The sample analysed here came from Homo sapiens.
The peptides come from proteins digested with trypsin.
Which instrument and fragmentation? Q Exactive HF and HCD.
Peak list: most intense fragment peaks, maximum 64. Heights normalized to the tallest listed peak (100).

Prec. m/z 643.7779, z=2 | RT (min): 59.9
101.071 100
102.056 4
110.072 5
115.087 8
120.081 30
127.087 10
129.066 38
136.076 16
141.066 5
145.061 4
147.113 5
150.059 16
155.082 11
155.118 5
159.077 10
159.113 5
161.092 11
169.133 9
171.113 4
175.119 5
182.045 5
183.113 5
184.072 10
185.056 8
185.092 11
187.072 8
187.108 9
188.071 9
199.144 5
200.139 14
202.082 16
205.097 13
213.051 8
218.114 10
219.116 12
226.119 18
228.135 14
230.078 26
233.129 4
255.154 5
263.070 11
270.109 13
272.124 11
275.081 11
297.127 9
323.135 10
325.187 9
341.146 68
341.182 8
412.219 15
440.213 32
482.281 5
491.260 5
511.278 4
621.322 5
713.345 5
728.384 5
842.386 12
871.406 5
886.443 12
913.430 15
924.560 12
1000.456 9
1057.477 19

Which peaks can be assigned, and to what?
Imm-E 102.056, Imm-F 120.081, Imm-Y 136.076, y1 150.059, a2 202.082, b2-NH3 213.051, b2 230.078, y2 297.127, y5 713.345, y6 842.386, y7 913.430, y8 1000.456, y9 1057.477

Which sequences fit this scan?
* NDGSAERPYFM [99%]

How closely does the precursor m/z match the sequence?
The m/z should be 643.7771 in theory, so the error is +1.2 ppm.

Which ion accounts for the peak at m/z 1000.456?
The ion y8 gives the peak at m/z 1000.456; it corresponds to the last 8 residues (SAERPYFM), charge 1+.

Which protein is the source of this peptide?
Choline transporter-like protein 2 (SLC44A2, Q8IWA5), residues 678 to 688.

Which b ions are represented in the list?
b2.